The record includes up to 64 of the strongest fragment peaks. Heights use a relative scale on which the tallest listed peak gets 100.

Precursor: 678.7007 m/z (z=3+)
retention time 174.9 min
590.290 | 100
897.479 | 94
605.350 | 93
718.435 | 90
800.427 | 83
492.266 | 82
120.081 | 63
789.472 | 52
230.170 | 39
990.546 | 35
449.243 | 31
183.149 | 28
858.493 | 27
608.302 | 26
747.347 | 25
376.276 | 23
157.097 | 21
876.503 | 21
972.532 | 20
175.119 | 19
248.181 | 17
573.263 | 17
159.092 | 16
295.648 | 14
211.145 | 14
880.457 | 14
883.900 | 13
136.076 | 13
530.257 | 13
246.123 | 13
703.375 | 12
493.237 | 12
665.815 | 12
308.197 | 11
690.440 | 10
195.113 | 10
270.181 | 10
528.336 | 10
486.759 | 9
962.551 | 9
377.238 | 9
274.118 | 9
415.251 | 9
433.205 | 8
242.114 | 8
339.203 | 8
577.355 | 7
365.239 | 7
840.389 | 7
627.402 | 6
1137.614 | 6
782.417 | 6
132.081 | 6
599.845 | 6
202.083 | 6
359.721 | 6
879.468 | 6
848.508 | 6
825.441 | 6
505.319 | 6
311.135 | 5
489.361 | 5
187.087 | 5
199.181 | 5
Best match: (tmt)-FDLLASNFPPLPGSSSR
Estimated confidence: firm
Chemical formula: C90[13C]4H145N22[15N]O27; Error: +0.9 ppm; Intensity explained: 76%; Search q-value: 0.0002; Taxon: Homo sapiens; Neutral mass: 2033.080 Da
What each peak is: 590.29 y6; 897.48 y9; 605.35 b3; 718.44 b4; 800.43 y8; 492.27 b2; 120.08 imm. F; 789.47 b5; 230.17 tag ion; 990.55 b7; 449.24 y9++; 183.15 PL-CO internal; 858.49 b6-H2O; 876.50 b6; 972.53 b7-H2O; 175.12 y1; 573.26 y6-NH3; 295.65 y6++; 211.15 PL internal; 880.46 y9-NH3; 703.38 y7; 493.24 y5; 308.20 PPL internal; 690.44 a4; 195.11 PP internal; 962.55 a7; 377.24 b1; 242.11 PGS internal; 577.36 a3; 1137.61 b8; 782.42 y8-H2O; 202.08 SN internal; 879.47 y9-H2O; 848.51 a6

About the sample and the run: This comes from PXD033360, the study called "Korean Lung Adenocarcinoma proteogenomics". The analysed material came from Homo sapiens. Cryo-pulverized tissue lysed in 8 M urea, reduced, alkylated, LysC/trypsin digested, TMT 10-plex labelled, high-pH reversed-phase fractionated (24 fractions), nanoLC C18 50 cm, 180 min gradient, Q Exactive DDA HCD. Recorded for this sample: material: lung tissue; clinical group: never-smoker lung adenocarcinoma without EGFR or ALK alteration; extract: tryptic peptides, high-pH reversed-phase fraction, global proteome; fraction: 1. Proteins were cut into peptides with trypsin. Tandem mass spectra were obtained on Q Exactive by means of HCD fragmentation.